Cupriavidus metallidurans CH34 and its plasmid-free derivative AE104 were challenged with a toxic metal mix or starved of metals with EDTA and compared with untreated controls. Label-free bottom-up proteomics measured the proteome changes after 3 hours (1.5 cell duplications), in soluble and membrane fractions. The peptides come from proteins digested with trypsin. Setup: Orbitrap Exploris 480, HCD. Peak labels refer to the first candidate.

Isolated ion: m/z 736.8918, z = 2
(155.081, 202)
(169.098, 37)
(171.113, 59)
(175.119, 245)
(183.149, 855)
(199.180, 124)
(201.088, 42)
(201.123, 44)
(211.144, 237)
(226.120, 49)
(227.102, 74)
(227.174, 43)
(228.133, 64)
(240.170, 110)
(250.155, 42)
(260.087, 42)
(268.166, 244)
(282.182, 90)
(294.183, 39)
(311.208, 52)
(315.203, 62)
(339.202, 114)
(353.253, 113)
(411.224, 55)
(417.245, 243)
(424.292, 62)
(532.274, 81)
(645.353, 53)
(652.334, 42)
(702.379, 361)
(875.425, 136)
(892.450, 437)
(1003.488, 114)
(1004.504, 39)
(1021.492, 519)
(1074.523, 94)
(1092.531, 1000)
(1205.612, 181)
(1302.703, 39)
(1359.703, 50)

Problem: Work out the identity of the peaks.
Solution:
m/z 155.081: GP internal
m/z 171.113: b2
m/z 175.119: y1
m/z 183.149: PI-CO internal
m/z 201.088: AE internal
m/z 211.144: PI internal
m/z 240.170: a3
m/z 250.155: b3-H2O
m/z 268.166: b3
m/z 282.182: PIA internal
m/z 339.202: GPIA internal
m/z 411.224: PIAE internal
m/z 417.245: y3
m/z 532.274: y4
m/z 645.353: y5
m/z 702.379: y6
m/z 875.425: y7-NH3
m/z 892.450: y7
m/z 1003.488: y8-H2O
m/z 1021.492: y8
m/z 1074.523: y9-H2O
m/z 1092.531: y9
m/z 1205.612: y10
m/z 1359.703: y12

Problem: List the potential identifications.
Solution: LGPIAEW[Trp->Kynurenin]GLDLER (prob. 0.90)

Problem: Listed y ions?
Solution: y1, y3, y4, y5, y6, y7, y8, y9, y10 and y12.